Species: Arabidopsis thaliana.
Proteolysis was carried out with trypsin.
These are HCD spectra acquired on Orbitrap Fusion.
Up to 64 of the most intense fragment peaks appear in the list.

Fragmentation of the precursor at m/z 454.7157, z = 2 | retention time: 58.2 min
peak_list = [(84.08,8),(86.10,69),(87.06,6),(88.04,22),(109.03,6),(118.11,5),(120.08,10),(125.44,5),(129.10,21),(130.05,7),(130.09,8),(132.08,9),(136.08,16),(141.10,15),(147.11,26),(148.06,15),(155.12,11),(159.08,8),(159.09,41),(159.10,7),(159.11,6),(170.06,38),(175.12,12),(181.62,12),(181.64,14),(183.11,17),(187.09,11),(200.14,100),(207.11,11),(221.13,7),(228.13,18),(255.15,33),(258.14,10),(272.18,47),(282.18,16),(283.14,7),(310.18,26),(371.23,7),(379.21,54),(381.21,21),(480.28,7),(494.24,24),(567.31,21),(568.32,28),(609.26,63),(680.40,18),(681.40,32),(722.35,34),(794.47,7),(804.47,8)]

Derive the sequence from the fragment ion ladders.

Precursor m/z = 454.7157, charge = 2+, neutral mass = 907.417 Da.

Series: y; read from: C-terminus; start: water plus a proton (19.018):
y1 175.12: +156.10 = R
y3 379.21: +204.09 = perhaps F + G (order unknown)
y4 494.24: +115.03 = D
y5 609.26: +115.02 = D
y6 722.35: +113.09 = L/I
From the end of the y ladder to the whole peptide (MH+): 186.07 = W

Putting the steps together: WLDD[gap 204.09]R. This is not a full sequence. L stands for leucine or isoleucine, which have the same mass.

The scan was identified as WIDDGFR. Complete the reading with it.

GF accounts for the 204.09 gap (calc. 204.090).
Total: 907.419 Da calculated, 907.417 Da from the precursor.

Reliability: very strong
Explained peaks:
86.10  immonium L/I
609.26  y5
379.21  y3
272.18  a2
159.09  immonium W
722.35  y6
494.24  y4
88.04  immonium D
175.12  y1
120.08  immonium F